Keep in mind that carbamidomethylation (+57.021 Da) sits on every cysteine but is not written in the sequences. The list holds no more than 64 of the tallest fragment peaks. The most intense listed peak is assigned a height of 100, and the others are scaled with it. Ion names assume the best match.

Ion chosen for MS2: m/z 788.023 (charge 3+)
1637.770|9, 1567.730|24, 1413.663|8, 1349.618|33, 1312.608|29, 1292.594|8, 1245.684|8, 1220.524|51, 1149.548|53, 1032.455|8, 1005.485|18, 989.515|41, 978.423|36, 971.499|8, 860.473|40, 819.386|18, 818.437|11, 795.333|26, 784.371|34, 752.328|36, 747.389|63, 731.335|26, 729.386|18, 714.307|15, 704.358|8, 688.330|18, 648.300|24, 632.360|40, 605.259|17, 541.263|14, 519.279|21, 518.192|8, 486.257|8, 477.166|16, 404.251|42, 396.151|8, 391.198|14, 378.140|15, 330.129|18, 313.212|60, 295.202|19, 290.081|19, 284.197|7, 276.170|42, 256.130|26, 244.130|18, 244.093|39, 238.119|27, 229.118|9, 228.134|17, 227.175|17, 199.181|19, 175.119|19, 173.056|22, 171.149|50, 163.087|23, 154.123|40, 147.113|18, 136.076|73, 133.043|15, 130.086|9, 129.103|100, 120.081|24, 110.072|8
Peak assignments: -
Candidate: none found

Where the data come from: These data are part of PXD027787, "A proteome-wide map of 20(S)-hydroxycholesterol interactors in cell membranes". The biological source of the sample is Mus musculus. Biotinylated probe pulldowns from NIH3T3 cell lysates; on-bead reduction, alkylation and trypsin digestion; C18 stage-tip desalting; TMT6/TMT10 labelling or label-free; Orbitrap Eclipse with real-time search and Q Exactive HF. Conditions of this sample: strain: NIH3T3; material: cell lysate; extract: biotinylated 20(S)-hydroxycholesterol probe pulldown. Proteolysis: trypsin. Ions fragmented via HCD.